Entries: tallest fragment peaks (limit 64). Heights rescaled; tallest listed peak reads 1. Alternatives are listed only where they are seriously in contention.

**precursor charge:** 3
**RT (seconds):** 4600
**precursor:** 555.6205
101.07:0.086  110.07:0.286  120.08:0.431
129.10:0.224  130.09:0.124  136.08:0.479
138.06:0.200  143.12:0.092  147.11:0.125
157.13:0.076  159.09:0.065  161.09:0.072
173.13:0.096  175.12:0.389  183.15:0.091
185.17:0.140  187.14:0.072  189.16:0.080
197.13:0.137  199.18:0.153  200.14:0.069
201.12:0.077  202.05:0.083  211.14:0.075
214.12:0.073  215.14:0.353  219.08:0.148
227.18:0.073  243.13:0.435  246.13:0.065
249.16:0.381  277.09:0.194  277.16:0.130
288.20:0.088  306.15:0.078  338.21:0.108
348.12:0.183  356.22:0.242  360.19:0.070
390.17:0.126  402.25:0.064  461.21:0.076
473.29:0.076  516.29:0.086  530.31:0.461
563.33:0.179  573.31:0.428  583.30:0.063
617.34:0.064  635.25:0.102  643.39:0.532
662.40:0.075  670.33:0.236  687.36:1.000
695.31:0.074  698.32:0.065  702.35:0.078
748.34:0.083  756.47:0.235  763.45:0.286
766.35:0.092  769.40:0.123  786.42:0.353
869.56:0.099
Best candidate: AM(ox)ELSFALVNGNNIR 99%
Mods: oxidation on M2 | Formula: C71H117N21O23S | Precursor error: +2.7 ppm | Intensity explained: 36% | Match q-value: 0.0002 | Source protein: AP-1 complex subunit gamma-1 (AP1G1, O43747) | Species: Homo sapiens
Labelled peaks:
y1	175.12
y2	288.20
y3	402.25
y4	516.29
y5	573.31
y6	687.36
y7	786.42
b2	219.08
b3	348.12
b4	461.21
b6	695.31
b7	766.35
y6-NH3	670.33
y7-NH3	769.40
b7-CH4SO	702.35
b7-H2O	748.34
SFA internal	306.15
M(ox)EL internal	390.17
imm. F	120.08

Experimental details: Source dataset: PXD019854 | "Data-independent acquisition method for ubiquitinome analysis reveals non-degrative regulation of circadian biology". In terms of species, the sample is from Homo sapiens. Digestion was done with trypsin. Acquisition details: instrument Q Exactive, fragmentation HCD.